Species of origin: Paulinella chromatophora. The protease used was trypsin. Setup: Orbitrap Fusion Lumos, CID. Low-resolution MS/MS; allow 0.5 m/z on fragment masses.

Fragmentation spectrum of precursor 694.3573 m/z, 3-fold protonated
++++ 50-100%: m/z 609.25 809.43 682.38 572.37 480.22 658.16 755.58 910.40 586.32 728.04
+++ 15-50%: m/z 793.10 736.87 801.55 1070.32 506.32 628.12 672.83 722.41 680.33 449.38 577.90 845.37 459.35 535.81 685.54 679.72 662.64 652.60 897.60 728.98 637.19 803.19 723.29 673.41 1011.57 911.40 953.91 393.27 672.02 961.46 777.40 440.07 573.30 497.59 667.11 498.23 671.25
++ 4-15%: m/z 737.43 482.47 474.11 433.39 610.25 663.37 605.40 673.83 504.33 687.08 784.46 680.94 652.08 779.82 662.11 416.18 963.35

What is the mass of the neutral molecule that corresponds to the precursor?
M = (m/z − 1.00728) × 3 = 2080.050 Da.

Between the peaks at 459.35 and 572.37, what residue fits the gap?
The gap is 113.02, which matches leucine or isoleucine (L/I), residue mass 113.08.

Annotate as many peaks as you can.
393.27: y3 +AM(+15.99)R
480.22: y4 +S
609.25: y5 +E
722.41: y6 +I
809.43: y7 +S
910.40: y8 +T
1070.32: y9 +C(+57.02)
535.81: y9 2+
755.58: y13 2+
459.35: b2 +TK(+229.16)
572.37: b3 +L
784.46: b5 +PD
897.60: b6 +L
449.38: b6 2+
1011.57: b7 +N
506.32: b7 2+
586.32: b8 2+ +C(+57.02)
680.33: b10 2+ +TS
736.87: b11 2+ +I
801.55: b12 2+ +E
953.91: b15 2+ +SAM(+15.99)
728.04: b11-H2O 2+
573.30: b3 isotope
610.25: y5 isotope
723.29: y6 isotope
911.40: y8 isotope

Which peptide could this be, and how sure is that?
- TK(+229.16)LPDLNC(+57.02)TSIESAM(+15.99)R	very high

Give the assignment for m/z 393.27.
m/z 393.27 is y3: the last 3 residues (AMR), charge 1+.

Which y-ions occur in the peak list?
y3, y4, y5, y6, y7, y8, y9 and y13.

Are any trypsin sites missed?
Missed cleavage count: 1; located after K2.

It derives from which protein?
Large ribosomal subunit protein uL11c (rpl11, B1X4C9), residues 111 to 126.